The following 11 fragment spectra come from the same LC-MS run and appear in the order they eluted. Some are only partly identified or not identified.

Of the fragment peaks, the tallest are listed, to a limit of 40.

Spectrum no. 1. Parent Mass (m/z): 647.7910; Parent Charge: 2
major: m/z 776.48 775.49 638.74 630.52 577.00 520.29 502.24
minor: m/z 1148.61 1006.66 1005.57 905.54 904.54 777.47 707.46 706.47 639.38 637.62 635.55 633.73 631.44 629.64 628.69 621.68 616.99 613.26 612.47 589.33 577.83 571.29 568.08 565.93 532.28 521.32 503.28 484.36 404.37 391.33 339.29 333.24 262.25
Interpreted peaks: none made
Ranked matches: unassigned

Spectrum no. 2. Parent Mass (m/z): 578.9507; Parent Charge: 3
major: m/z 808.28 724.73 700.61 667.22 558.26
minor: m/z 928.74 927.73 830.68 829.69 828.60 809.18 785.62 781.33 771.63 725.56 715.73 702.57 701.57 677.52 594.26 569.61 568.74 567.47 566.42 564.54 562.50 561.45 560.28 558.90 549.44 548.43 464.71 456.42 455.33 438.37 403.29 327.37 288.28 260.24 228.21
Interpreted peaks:
260.24: a2
403.29: b3
548.43: y4
549.44: y4 iso1
594.26: b9(2+)
667.22: y10(2+)
677.52: y5
724.73: y11(2+) or b11(2+)
Ranked matches:
1) C(pam)IDPIRC(cam)EEPYLR [leaning]

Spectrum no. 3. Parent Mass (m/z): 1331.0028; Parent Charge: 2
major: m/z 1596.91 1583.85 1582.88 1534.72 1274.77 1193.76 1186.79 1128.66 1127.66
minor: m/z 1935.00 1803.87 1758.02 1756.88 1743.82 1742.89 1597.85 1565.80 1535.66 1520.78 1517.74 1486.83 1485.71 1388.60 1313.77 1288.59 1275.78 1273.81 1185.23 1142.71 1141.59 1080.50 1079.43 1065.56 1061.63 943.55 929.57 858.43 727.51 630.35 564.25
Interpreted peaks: none made
Ranked matches: no reliable match

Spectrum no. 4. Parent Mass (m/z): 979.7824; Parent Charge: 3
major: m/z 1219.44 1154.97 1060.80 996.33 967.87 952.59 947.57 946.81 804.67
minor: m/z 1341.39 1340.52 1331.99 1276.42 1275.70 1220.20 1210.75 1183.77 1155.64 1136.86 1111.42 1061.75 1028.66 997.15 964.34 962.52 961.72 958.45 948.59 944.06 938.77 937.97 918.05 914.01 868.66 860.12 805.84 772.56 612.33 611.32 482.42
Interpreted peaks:
611.32: b5-18
612.33: b5-17
804.67: y15(2+)
860.12: y16-18(2+)
868.66: y16(2+)
937.97: y18-18(2+)
946.81: y18(2+)
996.33: y19(2+)
1060.80: y20(2+)
1111.42: y21(2+)
1154.97: y22(2+)
1210.75: y23-18(2+)
1219.44: y23(2+)
1275.70: y11
1276.42: y24(2+)
1340.52: y25(2+)
Ranked matches:
1) QEELESTEVGVQ(deam)GGAFEGTHM(ox)GPFVER [tentative]

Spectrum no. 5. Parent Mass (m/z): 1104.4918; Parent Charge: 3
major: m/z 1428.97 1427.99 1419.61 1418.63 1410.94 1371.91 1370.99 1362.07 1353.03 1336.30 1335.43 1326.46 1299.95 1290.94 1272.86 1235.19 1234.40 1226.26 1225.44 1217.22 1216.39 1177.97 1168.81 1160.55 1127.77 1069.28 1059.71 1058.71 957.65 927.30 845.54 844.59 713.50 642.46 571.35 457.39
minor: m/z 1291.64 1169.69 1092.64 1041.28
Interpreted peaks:
457.39: y4
571.35: y5
642.46: y6
713.50: y7
844.59: y8
845.54: y8 iso1
957.65: y9
1058.71: y10
1059.71: y10 iso1
1127.77: b21(2+)
1177.97: b22(2+)
1299.95: b24(2+)
1370.99: b26(2+)
1427.99: b27(2+)
Ranked matches:
1) DLDGTC(cam)SLHTTASTLDDDGN(deam)YTIMAANPQGR [leaning]

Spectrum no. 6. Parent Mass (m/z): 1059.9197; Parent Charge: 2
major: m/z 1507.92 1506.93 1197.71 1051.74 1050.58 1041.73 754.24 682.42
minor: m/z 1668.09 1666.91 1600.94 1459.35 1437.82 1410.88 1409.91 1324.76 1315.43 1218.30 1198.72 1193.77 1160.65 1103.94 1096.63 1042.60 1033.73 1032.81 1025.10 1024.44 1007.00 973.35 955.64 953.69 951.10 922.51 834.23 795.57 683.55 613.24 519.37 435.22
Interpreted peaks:
435.22: b3-18
519.37: y4
613.24: b4
682.42: y5
683.55: y5 iso1
754.24: y13(2+)
795.57: y6
834.23: y14(2+)
922.51: b7
953.69: y8
1032.81: y9-18
1050.58: y9
1051.74: y9 iso1
1197.71: y10
1198.72: y10 iso1
1324.76: b11
1409.91: y12
1410.88: y12 iso1
1437.82: b12
1506.93: y13
1507.92: y13 iso1
1600.94: b13
1666.91: y14
1668.09: y14 iso1
Ranked matches:
1) EC(cam)YC(cam)PPDFPSALYC(cam)D(-h2o)SR [tentative]
2) EC(cam)YC(cam)PPDFPSALYC(cam)DS(-h2o)R [tentative]
Organism: Homo sapiens

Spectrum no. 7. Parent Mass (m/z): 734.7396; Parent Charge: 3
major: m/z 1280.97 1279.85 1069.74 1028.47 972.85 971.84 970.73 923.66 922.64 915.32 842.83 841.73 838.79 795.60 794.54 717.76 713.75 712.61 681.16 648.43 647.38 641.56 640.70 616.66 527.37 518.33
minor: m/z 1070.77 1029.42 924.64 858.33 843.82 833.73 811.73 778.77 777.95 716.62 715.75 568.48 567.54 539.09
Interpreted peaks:
527.37: b4
567.54: y9(2+)
838.79: y14(2+)
841.73: b7
971.84: b16(2+)
1028.47: b17(2+)
1069.74: b9
1070.77: b9 iso1
Ranked matches:
1) (cam)-VELQSKVDLLNQEIEFLK [leaning]
2) VE(cam)LQSKVDLLNQEIEFLK [doubtful]

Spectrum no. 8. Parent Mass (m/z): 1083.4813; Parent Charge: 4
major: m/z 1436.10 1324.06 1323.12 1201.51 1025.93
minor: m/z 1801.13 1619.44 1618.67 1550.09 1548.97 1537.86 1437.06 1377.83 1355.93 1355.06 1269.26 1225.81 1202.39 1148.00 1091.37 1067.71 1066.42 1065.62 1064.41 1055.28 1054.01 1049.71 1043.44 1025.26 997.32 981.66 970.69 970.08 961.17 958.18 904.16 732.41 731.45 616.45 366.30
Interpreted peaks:
366.30: b6(2+)
731.45: b6
732.41: b6 iso1
1049.71: y19(2+)
1618.67: y29(2+)
Ranked matches:
1) MQVDQEEPHVEEQQQQTPAENKAESEEMETSQAGSKDK selected as M+1 [tentative]

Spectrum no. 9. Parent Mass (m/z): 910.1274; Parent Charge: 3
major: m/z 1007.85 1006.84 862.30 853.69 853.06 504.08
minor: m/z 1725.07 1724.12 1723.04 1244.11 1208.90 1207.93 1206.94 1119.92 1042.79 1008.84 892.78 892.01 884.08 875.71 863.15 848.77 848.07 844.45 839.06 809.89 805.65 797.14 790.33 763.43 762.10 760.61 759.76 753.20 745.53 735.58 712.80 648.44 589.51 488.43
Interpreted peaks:
504.08: y9(2+)
648.44: b11(2+)
753.20: b13-18(2+)
762.10: b13(2+)
790.33: y14-18(2+)
805.65: b14(2+)
853.06: b15-18(2+)
862.30: b15(2+)
875.71: b8
892.78: y8-17
1006.84: y9
1007.85: y9 iso1
1119.92: y10
1206.94: y11
1207.93: y11 iso1
1723.04: b15
1724.12: b15 iso1
Ranked matches:
1) GKC(cam)EEAGE(me)C(cam)PYQVSLPPLTIQLPK [doubtful]
2) GKC(cam)E(me)EAGEC(cam)PYQVSLPPLTIQLPK [doubtful]
3) GKC(cam)EE(me)AGEC(cam)PYQVSLPPLTIQLPK [doubtful]

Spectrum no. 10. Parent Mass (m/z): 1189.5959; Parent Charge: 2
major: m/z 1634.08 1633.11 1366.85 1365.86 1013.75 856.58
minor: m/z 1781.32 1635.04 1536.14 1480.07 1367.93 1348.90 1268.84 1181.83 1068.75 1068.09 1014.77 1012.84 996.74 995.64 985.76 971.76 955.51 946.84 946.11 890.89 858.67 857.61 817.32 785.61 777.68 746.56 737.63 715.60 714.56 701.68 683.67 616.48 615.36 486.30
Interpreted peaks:
615.36: y4
616.48: y4 iso1
683.67: y12(2+)
714.56: y5
746.56: b6
785.61: y6
817.32: y15(2+)
856.58: y7
857.61: y7 iso1
890.89: y16(2+)
971.76: y8
985.76: a9
995.64: b9-18
1012.84: y18(2+)
1013.75: b9
1014.77: b9 iso1
1181.83: y10
1268.84: y11
1348.90: y12-17
1365.86: y12
1366.85: y12 iso1
1633.11: y15
1634.08: y15 iso1
Ranked matches:
1) LLQDEFPGIPSPLDAAVE(me)C(cam)HR [leaning]
2) LLQDEFPGIPSPLDAAVEC(cam)HR(me) [doubtful]
Organism: Homo sapiens

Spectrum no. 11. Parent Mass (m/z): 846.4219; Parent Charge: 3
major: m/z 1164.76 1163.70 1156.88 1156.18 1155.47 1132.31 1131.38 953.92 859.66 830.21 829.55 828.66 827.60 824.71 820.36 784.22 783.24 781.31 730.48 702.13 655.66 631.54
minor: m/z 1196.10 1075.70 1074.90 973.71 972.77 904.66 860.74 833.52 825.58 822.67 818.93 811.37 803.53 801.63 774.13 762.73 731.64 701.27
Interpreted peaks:
631.54: y5
702.13: b12(2+)
730.48: y6
731.64: y6 iso1
828.66: y13(2+)
859.66: y7
904.66: b15(2+)
972.77: y8
1155.47: y19(2+)
1196.10: b20(2+)
Ranked matches:
1) NIPTVNENLEN(deam)YYLEVNQLEK [doubtful]
2) NIPTVNEN(deam)LENYYLEVNQLEK [doubtful]
3) NIPTVN(deam)ENLENYYLEVNQLEK [doubtful]
4) N(deam)IPTVNENLENYYLEVNQLEK [doubtful]
Organism: Homo sapiens

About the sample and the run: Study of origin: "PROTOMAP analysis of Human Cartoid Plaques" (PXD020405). The material is from Homo sapiens. Conditions of this sample: material: carotid atherosclerotic plaque tissue; clinical group: carotid atherosclerosis; method: SDS-PAGE in-gel tryptic digest, label-free LC-MS/MS; fraction: gel band 9. Peptides were produced with trypsin as the protease. The fragmentation method was CID. Fragment m/z values are accurate only to about 0.5.